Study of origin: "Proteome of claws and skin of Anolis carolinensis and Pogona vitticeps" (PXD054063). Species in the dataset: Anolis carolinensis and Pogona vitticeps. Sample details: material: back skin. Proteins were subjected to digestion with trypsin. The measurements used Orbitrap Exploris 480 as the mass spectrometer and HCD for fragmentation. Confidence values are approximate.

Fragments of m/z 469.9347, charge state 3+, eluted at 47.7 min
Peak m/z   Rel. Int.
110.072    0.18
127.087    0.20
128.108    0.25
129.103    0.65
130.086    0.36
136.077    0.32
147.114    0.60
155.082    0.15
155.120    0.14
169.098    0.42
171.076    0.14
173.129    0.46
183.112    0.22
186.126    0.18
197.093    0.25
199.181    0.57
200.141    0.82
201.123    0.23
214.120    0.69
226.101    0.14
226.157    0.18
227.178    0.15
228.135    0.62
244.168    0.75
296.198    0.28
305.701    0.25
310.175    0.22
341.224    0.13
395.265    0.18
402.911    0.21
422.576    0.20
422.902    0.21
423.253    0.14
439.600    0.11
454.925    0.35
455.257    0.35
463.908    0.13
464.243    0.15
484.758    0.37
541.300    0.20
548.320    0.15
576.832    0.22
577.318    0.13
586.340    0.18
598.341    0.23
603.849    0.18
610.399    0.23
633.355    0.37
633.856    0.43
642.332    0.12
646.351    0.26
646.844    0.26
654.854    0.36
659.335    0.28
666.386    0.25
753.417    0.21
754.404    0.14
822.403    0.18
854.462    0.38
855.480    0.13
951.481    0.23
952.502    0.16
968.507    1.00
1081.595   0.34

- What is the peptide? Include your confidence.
  VNLINTSDKLYK [99%]

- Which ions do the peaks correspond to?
  147.114 -> y1+, 310.175 -> y2+, 666.386 -> y5+, 753.417 -> y6+, 854.462 -> y7+, 968.507 -> y8+, 484.758 -> y8++, 1081.595 -> y9+, 541.300 -> y9++, 654.854 -> y11++, 214.120 -> b2+, 129.103 -> y1-H2O+, 130.086 -> y1-NH3+, 951.481 -> y8-NH3+, 646.351 -> y11-NH3++, 197.093 -> b2-NH3+, 186.126 -> a2+, 136.077 -> imm Y

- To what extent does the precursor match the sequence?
  The theoretical m/z is 469.9329, which gives an error of +3.8 ppm.

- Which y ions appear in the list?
  y1, y2, y5, y6, y7, y8, y9 and y11.

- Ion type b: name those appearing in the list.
  b2.

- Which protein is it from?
  Nebulin isoform X1 (NEB, A0ABM5F1Q5, Pogona vitticeps), residues 2501 to 2512.